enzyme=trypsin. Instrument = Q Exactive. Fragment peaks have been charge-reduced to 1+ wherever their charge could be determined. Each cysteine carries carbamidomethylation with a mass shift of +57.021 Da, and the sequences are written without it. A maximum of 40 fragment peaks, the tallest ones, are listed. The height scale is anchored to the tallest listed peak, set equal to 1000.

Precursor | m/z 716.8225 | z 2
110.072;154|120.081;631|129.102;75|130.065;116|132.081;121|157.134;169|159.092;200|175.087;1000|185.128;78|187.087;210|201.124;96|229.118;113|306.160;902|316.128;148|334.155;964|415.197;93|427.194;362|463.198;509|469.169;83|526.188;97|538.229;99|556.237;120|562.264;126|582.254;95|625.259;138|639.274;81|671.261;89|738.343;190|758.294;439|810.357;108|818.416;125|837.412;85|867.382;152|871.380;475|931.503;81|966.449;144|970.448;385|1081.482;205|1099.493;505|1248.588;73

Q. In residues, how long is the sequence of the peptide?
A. 12 residues in total.

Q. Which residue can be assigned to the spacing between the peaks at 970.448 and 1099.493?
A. The gap equals 129.045 and corresponds to glutamate (E), which has a residue mass of 129.043.

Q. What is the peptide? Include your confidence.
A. FWEVISDEHGVD (firm)

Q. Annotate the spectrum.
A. {"y4": 427.194, "y5": 556.237, "y6": 671.261, "y7": 758.294, "y8": 871.380, "y9": 970.448, "y10": 1099.493, "b2": 334.155, "b3": 463.198, "b4": 562.264, "y5-H2O": 538.229, "y10-H2O": 1081.482, "a2": 306.160, "int(IS)": 201.124, "int(EV)": 229.118, "int(WE)": 316.128, "int(WEV)": 415.197, "int(SDEH)": 469.169, "imm H": 110.072, "imm F": 120.081, "imm W": 159.092}

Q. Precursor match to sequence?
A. Expected m/z 716.8226; deviation -0.1 ppm.